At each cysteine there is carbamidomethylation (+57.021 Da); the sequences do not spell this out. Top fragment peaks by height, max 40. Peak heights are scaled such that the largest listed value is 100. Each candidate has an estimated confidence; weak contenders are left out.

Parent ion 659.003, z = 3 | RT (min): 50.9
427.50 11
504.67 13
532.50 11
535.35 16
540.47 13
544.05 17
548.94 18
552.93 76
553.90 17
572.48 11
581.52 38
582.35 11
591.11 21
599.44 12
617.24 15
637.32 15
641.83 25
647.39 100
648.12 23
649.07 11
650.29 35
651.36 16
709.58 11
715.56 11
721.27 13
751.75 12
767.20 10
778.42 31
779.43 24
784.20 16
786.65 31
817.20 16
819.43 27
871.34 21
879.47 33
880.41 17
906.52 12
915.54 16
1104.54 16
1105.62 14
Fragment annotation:
535.35 → y4
548.94 → b12(2+)
552.93 → y10(2+)
581.52 → y11(2+)
599.44 → b13(2+)
721.27 → y5 or b15(2+)
778.42 → y6
871.34 → b9
879.47 → y7
880.41 → y7 isotope
1104.54 → y10
1105.62 → y10 isotope
Rank 1: QDGKAENAGPGATGWFLQK
ID confidence: 90%
Mods: none; Molecular formula: C87H131N25O28; Calculated monoisotopic mass: 1973.9595 Da; Bonds covered: 5 of 18; Neutral mass: 1973.987 Da; Order not shown by the fragments: Q1-A8, P10-A12, G14-W15, F16-K19

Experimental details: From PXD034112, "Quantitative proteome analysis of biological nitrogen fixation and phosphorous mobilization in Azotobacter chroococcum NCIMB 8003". Sample conditions: organism: Azotobacter chroococcum; strain: NCIMB 8003; material: cells. The digest was prepared with trypsin. Precursors were fragmented using CID; instrument: Orbitrap Fusion. The fragment scans are low resolution (about ±0.5 m/z).